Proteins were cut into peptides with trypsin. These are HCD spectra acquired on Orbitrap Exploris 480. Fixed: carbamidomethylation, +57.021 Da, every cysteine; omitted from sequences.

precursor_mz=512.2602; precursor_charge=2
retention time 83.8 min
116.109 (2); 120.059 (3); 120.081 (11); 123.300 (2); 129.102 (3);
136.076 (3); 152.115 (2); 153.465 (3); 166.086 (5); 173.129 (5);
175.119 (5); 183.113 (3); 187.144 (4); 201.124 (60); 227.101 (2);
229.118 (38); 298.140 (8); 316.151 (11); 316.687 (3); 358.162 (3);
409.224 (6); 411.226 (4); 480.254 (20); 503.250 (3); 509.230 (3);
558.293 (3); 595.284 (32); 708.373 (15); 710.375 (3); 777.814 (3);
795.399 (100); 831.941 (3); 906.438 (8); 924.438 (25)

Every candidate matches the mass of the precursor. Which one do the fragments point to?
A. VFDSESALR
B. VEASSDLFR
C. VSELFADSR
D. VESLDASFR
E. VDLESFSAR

Select D (VESLDASFR). The b and y ions that match come to 2 for A, 4 for B, 6 for C, 10 for D and 3 for E.

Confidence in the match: very strong
What each peak is:
- y7+, 795.399
- a2+, 201.124
- b2+, 229.118
- y5+, 595.284
- y8+, 924.438
- y4+, 480.254
- y6+, 708.373
- immonium F, 120.081
- b3+, 316.151
- y8-H2O+, 906.438
- y5++, 298.140
- y3+, 409.224
- y1+, 175.119
- b4-H2O+, 411.226
- parent-H2O++, 503.250